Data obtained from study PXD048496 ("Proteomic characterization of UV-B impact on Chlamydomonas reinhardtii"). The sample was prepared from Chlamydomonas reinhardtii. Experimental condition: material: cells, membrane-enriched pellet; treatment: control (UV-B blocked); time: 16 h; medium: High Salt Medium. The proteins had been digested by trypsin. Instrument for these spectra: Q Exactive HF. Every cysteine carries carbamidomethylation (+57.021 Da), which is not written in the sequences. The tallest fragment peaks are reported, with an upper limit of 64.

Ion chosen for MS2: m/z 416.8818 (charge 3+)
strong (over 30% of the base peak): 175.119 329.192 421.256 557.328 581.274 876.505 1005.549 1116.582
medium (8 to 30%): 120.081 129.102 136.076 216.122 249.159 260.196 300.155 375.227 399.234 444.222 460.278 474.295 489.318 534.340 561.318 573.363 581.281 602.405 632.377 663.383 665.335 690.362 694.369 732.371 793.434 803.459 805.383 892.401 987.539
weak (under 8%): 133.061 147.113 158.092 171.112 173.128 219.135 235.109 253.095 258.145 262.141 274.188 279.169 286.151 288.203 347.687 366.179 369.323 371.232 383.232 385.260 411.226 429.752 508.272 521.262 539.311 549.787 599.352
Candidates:
- DQEGRELFVR (very strong, 99%)
Elemental formula: C53H85N17O18 | Theoretical neutral mass: 1247.6258 Da | Backbone bonds with an ion: 7 of 9 | Observed mass: 1247.624 Da | Order taken from the database: D1-Q2, G4-R5
Ion assignments: immonium F = 120.081, y1-NH3 = 158.092, y1 = 175.119, y2 = 274.188, int REL = 399.234, y3 = 421.256, y7-H2O++ = 429.752, y4 = 534.340, y5 = 663.383, y7 = 876.505, y8-H2O = 987.539, y8 = 1005.549, y9-NH3 = 1116.582
Likely also present: GVVAEVIHDPGR [z=3] - y3 = 329.192, y4 = 444.222, y5 = 581.281, y7 = 793.434